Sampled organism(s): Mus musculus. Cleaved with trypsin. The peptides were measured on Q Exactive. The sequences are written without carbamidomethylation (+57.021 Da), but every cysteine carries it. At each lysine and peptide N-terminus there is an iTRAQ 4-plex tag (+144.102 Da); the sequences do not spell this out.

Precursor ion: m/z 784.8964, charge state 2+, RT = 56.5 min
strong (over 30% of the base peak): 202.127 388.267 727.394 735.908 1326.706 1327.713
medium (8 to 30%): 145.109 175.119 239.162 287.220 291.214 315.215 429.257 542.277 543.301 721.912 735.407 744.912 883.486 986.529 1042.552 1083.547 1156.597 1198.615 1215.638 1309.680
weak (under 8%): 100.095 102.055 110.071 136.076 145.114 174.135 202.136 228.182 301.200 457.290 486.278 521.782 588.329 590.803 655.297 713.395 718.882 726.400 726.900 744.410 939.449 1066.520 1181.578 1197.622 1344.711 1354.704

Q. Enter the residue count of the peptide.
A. A total of 12 residues.

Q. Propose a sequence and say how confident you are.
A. GINGGPSRMS[Phospho]PK [0.99]

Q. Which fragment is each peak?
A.
- y1, 291.214
- y2, 388.267
- b2, 315.215
- b3, 429.257
- b4, 486.278
- b5, 543.301
- b8, 883.486
- y3-98, 457.290
- y4-98, 588.329
- y9-98, 1042.552
- y9-98^2, 521.782
- y10-98, 1156.597
- b10-98, 1083.547
- b10-98^2, 542.277
- b11-98^2, 590.803
- a1, 174.135
- a2, 287.220
- prec-98^2, 735.908
- whole tag, 145.109

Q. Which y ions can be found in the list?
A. y1 and y2.

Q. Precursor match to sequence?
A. Taking 784.8966 as the calculated m/z, the error equals -0.2 ppm.

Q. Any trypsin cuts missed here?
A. The peptide has 1, after R8.